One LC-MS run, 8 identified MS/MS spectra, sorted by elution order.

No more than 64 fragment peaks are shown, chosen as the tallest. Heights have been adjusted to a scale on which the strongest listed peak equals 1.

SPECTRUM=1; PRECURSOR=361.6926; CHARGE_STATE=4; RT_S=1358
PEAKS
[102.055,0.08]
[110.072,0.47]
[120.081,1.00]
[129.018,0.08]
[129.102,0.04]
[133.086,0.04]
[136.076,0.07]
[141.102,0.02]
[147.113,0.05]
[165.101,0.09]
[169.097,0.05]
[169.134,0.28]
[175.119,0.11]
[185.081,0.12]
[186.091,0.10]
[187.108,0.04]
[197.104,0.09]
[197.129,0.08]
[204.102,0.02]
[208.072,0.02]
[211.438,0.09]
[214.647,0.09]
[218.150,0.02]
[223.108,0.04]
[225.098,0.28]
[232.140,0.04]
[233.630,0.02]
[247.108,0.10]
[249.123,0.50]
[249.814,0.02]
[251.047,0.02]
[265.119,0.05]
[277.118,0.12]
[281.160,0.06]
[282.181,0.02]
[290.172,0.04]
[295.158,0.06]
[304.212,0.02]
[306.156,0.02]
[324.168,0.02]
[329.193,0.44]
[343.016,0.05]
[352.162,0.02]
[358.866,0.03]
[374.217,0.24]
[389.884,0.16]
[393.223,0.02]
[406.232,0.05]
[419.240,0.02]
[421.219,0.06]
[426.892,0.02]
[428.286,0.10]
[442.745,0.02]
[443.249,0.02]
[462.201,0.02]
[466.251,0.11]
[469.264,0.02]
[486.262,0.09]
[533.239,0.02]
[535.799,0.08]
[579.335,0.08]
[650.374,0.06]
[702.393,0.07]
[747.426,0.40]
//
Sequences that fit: {"FEPVSHPALHPGR": "99%"}
Calculated mass: 1442.7419 Da | Share of listed intensity explained: 78%
Peak assignments: immonium E 102.055 | immonium H 110.072 | immonium F 120.081 | internal PA-CO 141.102 | y3++ 165.101 | internal PA 169.097 | internal PV-CO 169.134 | y1 175.119 | internal VS 187.108 | internal SH-CO 197.104 | internal PV 197.129 | internal SH 225.098 | y2 232.140 | y4++ 233.630 | a2 249.123 | y7+++ 249.814 | b2 277.118 | internal PAL 282.181 | y5++ 290.172 | internal HPA 306.156 | internal VSH 324.168 | y3 329.193 | y7++ 374.217 | y11+++ 389.884 | internal HPAL 419.240 | internal PVSH 421.219 | y8++ 442.745 | y8++ 13C 443.249 | y4 466.251 | y9++ 486.262 | y10++ 535.799 | y5 579.335 | y6 650.374 | y7 747.426

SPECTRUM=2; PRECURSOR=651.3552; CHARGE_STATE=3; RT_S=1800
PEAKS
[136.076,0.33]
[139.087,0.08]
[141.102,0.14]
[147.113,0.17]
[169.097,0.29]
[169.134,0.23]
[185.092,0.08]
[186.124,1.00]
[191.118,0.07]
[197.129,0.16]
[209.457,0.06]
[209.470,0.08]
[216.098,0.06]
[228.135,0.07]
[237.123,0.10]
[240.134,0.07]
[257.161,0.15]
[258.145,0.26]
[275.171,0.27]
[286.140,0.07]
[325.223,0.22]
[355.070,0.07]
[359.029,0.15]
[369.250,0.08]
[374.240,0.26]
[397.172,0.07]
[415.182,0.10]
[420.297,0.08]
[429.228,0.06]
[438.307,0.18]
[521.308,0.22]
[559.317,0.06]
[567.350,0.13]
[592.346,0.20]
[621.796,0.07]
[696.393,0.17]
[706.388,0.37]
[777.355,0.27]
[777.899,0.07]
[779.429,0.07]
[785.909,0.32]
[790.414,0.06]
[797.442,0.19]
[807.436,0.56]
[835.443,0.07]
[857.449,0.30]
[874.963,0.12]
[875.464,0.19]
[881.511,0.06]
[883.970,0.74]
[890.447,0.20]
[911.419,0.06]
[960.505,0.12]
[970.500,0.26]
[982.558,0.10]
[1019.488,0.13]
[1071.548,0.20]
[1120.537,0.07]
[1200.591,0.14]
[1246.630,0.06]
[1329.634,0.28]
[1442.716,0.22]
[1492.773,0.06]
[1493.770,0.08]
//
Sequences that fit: {"GKPVKLEETYTNAFVQK": "99%"}
Calculated mass: 1951.0415 Da | Share of listed intensity explained: 72%
Peak assignments: immonium Y 136.076 | y1 147.113 | b2-NH3 169.097 | internal PV-CO 169.134 | b2 186.124 | internal PV 197.129 | internal TN 216.098 | internal VQ 228.135 | y2-H2O 257.161 | y2-NH3 258.145 | y2 275.171 | internal KPV 325.223 | y3 374.240 | internal PVKL 438.307 | y4 521.308 | internal PVKLE 567.350 | y5 592.346 | internal PVKLEE 696.393 | y6 706.388 | y13++ 785.909 | y7-NH3 790.414 | y7 807.436 | y14++ 835.443 | y15-H2O++ 874.963 | y15-NH3++ 875.464 | b8 881.511 | y15++ 883.970 | y8 970.500 | b9 982.558 | y9 1071.548 | y10 1200.591 | y11 1329.634 | y12 1442.716

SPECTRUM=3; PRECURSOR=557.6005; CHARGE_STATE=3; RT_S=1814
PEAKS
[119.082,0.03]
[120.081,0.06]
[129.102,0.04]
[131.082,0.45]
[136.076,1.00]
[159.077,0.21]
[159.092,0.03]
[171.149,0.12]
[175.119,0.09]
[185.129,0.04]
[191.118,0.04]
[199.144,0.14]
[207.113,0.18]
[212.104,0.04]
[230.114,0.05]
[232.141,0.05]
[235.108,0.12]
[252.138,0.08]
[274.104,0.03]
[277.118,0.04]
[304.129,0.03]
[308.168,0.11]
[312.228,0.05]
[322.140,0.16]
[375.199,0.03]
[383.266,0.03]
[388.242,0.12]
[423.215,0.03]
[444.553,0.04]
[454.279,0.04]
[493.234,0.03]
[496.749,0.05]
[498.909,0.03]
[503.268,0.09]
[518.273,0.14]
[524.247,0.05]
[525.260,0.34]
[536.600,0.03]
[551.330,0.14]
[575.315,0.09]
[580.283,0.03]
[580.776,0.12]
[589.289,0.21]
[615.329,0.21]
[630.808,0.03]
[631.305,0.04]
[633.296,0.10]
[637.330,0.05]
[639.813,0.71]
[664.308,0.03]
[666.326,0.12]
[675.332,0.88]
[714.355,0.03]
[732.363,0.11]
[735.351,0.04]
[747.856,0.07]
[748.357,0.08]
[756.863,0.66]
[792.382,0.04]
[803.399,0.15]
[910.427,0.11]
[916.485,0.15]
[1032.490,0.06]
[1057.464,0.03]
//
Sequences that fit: {"SAYATQGFNLDDRGR": "99%"}
Calculated mass: 1669.7808 Da | Share of listed intensity explained: 73%
Peak assignments: immonium F 120.081 | a2 131.082 | immonium Y 136.076 | b2 159.077 | y1 175.119 | internal AY-CO 207.113 | internal TQ-H2O 212.104 | internal TQ 230.114 | y2 232.141 | internal AY 235.108 | y4++ 252.138 | b3-H2O 304.129 | b3 322.140 | y3 388.242 | y7++ 423.215 | y8++ 496.749 | y4 503.268 | y9++ 525.260 | y10-H2O++ 580.283 | y10-NH3++ 580.776 | y10++ 589.289 | y11-H2O++ 630.808 | y11-NH3++ 631.305 | y11++ 639.813 | y12-H2O++ 666.326 | y12++ 675.332 | y6-NH3 714.355 | y13-H2O++ 747.856 | y13-NH3++ 748.357 | y13++ 756.863 | y14++ 792.382 | y9-NH3 1032.490
Looks chimeric with: VVIAVDTGNAR, charge 2, m/z 557.81; its peaks: b2 199.144 | b3 312.228 | b4 383.266 | y6 633.296 | y7 732.363 | y8 803.399 | y9 916.485

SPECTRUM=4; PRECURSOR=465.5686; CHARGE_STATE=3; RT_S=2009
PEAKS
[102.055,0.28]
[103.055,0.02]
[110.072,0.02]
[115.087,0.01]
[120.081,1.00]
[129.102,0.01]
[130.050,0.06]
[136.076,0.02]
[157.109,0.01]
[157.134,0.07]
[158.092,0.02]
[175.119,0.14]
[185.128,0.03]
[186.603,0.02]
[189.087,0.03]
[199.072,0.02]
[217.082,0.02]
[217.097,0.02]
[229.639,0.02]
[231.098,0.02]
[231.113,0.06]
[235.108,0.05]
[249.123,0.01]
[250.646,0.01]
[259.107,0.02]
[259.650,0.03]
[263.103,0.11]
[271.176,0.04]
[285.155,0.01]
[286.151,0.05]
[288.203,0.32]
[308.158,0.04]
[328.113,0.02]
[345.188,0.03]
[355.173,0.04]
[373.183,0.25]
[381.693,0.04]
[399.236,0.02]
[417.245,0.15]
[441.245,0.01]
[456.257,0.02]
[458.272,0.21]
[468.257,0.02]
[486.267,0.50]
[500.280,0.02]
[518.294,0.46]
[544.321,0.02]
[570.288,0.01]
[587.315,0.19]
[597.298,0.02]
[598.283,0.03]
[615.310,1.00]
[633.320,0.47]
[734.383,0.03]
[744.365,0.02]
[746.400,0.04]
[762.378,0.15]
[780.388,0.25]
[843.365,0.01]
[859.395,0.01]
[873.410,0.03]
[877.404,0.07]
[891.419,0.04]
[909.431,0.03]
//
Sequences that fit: {"RESLEFDTEIR": "99%"}
Calculated mass: 1393.6838 Da | Share of listed intensity explained: 91%
Peak assignments: immonium E 102.055 | immonium F 120.081 | y1-H2O 157.109 | y1-NH3 158.092 | y1 175.119 | internal ES-CO 189.087 | internal ES-H2O 199.072 | internal ES 217.082 | internal TE 231.098 | internal FD-CO 235.108 | y4-H2O++ 250.646 | y4++ 259.650 | internal FD 263.103 | y2-NH3 271.176 | b2 286.151 | y2 288.203 | b5++ 308.158 | a3 345.188 | b3-H2O 355.173 | b3 373.183 | b6++ 381.693 | y3-H2O 399.236 | y3 417.245 | a4 458.272 | b4-H2O 468.257 | b4 486.267 | y4-H2O 500.280 | y4 518.294 | a5 587.315 | b5-H2O 597.298 | b5-NH3 598.283 | b5 615.310 | y5 633.320 | a6 734.383 | b6-H2O 744.365 | b6 762.378 | y6 780.388 | b7-H2O 859.395 | b7 877.404 | y7-H2O 891.419 | y7 909.431

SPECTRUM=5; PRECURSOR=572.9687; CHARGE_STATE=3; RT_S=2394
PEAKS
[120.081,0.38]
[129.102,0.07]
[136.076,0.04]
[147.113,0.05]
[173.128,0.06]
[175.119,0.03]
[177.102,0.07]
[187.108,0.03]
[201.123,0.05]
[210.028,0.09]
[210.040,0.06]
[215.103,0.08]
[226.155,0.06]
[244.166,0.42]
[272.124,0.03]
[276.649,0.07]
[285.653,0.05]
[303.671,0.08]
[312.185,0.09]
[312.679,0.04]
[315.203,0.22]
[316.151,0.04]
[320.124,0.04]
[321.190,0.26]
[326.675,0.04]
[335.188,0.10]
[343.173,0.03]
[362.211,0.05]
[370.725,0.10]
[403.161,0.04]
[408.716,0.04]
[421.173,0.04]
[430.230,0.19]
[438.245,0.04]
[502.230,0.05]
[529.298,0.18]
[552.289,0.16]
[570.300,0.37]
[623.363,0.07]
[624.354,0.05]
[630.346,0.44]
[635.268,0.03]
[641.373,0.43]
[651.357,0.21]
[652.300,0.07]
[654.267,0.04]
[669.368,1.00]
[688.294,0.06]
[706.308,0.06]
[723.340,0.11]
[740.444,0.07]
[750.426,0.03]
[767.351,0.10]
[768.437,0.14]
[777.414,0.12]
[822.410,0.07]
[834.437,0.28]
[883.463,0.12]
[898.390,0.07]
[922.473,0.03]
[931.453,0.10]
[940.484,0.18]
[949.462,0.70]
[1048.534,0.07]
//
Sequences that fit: {"EGRINVVDGFTVDAPK": "99%"}
Calculated mass: 1715.8842 Da | Share of listed intensity explained: 80%
Peak assignments: immonium F 120.081 | y1-H2O 129.102 | y1 147.113 | internal TV-CO 173.128 | internal VD-CO 187.108 | internal TV 201.123 | internal VD 215.103 | y2-H2O 226.155 | y2 244.166 | internal VDG 272.124 | b5-H2O++ 276.649 | b5++ 285.653 | y3 315.203 | internal TVD 316.151 | internal DGF 320.124 | b6-NH3++ 326.675 | b6++ 335.188 | b3 343.173 | y8-H2O++ 408.716 | internal DGFT 421.173 | y4 430.230 | b4-H2O 438.245 | y5 529.298 | b5-H2O 552.289 | b5 570.300 | y6 630.346 | a6 641.373 | b6-H2O 651.357 | b6 669.368 | a7 740.444 | b7-H2O 750.426 | b7 768.437 | y7 777.414 | y8 834.437 | b8 883.463 | b9-H2O 922.473 | y9-H2O 931.453 | b9 940.484 | y9 949.462 | y10 1048.534
Looks chimeric with: GC[Carbamidomethyl]HLDALMVANAYER, charge 3, m/z 573.94; its peaks: y1 175.119 | b6 654.267 | y6 723.340 | b7 767.351 | y7 822.410 | b8 898.390

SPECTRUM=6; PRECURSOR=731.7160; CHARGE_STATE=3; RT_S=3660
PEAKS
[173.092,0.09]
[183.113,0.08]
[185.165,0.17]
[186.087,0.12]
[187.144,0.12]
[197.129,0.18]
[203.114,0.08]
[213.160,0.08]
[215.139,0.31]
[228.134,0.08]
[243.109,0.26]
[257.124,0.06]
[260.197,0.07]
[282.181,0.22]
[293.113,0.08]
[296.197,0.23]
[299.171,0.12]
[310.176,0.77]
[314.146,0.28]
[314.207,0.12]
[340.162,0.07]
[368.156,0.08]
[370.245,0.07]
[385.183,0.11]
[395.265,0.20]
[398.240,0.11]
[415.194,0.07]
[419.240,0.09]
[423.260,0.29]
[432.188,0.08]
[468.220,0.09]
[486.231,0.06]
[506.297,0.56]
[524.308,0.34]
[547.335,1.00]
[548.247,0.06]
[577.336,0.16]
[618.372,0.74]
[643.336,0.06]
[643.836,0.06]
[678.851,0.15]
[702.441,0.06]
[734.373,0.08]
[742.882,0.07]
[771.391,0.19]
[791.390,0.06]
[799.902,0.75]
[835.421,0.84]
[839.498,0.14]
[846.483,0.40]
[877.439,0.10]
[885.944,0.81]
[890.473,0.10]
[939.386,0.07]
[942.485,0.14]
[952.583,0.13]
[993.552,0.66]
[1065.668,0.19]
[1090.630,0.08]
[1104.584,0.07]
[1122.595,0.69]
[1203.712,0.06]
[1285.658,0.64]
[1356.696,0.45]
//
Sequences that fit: {"[Gln->pyro-Glu]-QVVLTAGGQAYEFDIAPFRK": "99%"}
Calculated mass: 2192.1266 Da | Share of listed intensity explained: 87%
Peak assignments: internal TA 173.092 | a2 183.113 | internal VL-CO 185.165 | internal GQ 186.087 | internal LT-CO 187.144 | internal LT-H2O 197.129 | internal VL 213.160 | internal LT 215.139 | internal GGQ 243.109 | internal GQA 257.124 | a3 282.181 | internal YE 293.113 | internal VLT-H2O 296.197 | b3 310.176 | internal AGGQ 314.146 | internal VLT 314.207 | a4 395.265 | b4 423.260 | b5-H2O 506.297 | b5 524.308 | y4 547.335 | b6-H2O 577.336 | y5 618.372 | y10++ 643.336 | y10++ 13C 643.836 | y11++ 678.851 | y12-NH3++ 734.373 | y12++ 742.882 | y13++ 771.391 | y14-NH3++ 791.390 | y14++ 799.902 | y15++ 835.421 | y7 846.483 | y16-NH3++ 877.439 | y16++ 885.944 | b10-H2O 890.473 | y17++ 942.485 | y8 993.552 | y9-H2O 1104.584 | y9 1122.595 | y10 1285.658 | y11 1356.696

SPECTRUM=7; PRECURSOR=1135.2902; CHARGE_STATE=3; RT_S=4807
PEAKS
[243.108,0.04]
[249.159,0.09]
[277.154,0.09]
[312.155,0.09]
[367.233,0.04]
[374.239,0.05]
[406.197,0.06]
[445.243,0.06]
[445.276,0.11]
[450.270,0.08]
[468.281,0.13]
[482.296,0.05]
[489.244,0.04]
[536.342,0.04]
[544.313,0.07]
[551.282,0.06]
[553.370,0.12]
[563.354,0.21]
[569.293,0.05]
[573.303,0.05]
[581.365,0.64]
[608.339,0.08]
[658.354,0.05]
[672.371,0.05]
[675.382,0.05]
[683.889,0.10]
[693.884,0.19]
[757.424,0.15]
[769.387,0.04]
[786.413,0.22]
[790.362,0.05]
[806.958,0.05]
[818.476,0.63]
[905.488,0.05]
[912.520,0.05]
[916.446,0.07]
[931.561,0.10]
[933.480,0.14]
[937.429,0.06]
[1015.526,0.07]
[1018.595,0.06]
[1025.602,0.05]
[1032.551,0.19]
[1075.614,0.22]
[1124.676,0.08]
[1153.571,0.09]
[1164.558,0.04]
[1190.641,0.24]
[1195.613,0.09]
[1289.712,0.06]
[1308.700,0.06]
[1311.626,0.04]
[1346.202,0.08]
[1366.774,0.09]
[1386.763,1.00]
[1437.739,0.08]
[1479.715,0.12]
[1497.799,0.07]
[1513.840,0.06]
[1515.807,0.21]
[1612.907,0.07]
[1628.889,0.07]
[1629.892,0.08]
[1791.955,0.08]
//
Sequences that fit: {"LTGPLVPSFLVNQFVYLEPVDGSLPLYAQVK": "99%"}
Calculated mass: 3402.8479 Da | Share of listed intensity explained: 72%
Peak assignments: internal NQ 243.108 | internal YL-CO 249.159 | internal YL 277.154 | internal PVD 312.155 | internal GPLV 367.233 | y3 374.239 | internal YLE 406.197 | internal PSFL 445.243 | y4 445.276 | b5 482.296 | internal VNQF 489.244 | internal PSFLV 544.313 | a6 553.370 | b6-H2O 563.354 | internal PVDGSL 569.293 | internal PLYAQ 573.303 | b6 581.365 | y5 608.339 | internal PSFLVN 658.354 | internal PLYAQV 672.371 | y13++ 693.884 | y7 818.476 | b9 912.520 | y8 931.561 | y9 1018.595 | b10 1025.602 | y10 1075.614 | b11 1124.676 | y11 1190.641 | y12 1289.712 | b13 1366.774 | y13 1386.763 | y14-H2O 1497.799 | b14 1513.840 | y14 1515.807 | b15 1612.907 | y15 1628.889 | y15 13C 1629.892 | y16 1791.955

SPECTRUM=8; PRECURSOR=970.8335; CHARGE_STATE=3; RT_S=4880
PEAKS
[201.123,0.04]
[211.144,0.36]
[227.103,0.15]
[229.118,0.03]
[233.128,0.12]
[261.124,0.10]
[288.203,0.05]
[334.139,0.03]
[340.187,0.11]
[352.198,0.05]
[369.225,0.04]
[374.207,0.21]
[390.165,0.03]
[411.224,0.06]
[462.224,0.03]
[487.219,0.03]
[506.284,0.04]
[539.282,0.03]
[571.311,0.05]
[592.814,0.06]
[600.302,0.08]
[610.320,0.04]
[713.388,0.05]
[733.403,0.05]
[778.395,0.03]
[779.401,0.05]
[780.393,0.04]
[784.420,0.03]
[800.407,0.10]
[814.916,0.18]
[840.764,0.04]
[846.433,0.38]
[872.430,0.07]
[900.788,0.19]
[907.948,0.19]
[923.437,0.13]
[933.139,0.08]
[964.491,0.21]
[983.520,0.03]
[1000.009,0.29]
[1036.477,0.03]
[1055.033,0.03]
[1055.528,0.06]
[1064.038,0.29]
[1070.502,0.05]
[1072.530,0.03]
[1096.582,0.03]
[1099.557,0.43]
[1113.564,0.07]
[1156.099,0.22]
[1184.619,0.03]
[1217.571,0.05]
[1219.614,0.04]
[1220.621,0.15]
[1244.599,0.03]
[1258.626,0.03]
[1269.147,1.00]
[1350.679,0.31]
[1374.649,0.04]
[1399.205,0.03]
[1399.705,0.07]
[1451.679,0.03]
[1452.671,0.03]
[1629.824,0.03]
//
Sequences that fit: {"LPYPELAQAIADMLAELRDGTAMAPPR": "99%"}
Calculated mass: 2909.4779 Da | Share of listed intensity explained: 84%
Peak assignments: b2 211.144 | internal PE 227.103 | internal PY-CO 233.128 | internal PY 261.124 | internal PEL 340.187 | y3-NH3 352.198 | y3 369.225 | b3 374.207 | internal YPE 390.165 | internal PELA 411.224 | internal PYPE 487.219 | internal PELAQ 539.282 | y11++ 592.814 | b5 600.302 | internal PELAQA 610.320 | b6 713.388 | b7 784.420 | y8 800.407 | y15++ 814.916 | y24+++ 846.433 | y16++ 872.430 | y25+++ 900.788 | y17++ 907.948 | y26+++ 933.139 | y18++ 964.491 | b9 983.520 | y19++ 1000.009 | y20-H2O++ 1055.033 | y20-NH3++ 1055.528 | y20++ 1064.038 | y21++ 1099.557 | y22++ 1156.099 | y11 1184.619 | y23++ 1220.621 | y24++ 1269.147 | y25++ 1350.679 | y26++ 1399.205 | y26++ 13C 1399.705

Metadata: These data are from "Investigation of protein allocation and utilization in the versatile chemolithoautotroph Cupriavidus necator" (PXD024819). Organism(s): Cupriavidus necator H16. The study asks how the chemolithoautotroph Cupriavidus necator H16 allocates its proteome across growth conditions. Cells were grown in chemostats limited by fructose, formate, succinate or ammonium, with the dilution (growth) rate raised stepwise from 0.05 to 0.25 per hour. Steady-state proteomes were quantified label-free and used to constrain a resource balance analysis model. Recorded for this sample: strain: H16 (DSM 428); genome: GCA_000009285.2; material: whole cells; setting: chemostat steady state; medium: minimal medium, ammonium limitation (fructose carbon source); dilution rate: 0.20 per hour. The enzyme used for digestion was trypsin. Instrument and fragmentation method: Q Exactive HF, HCD.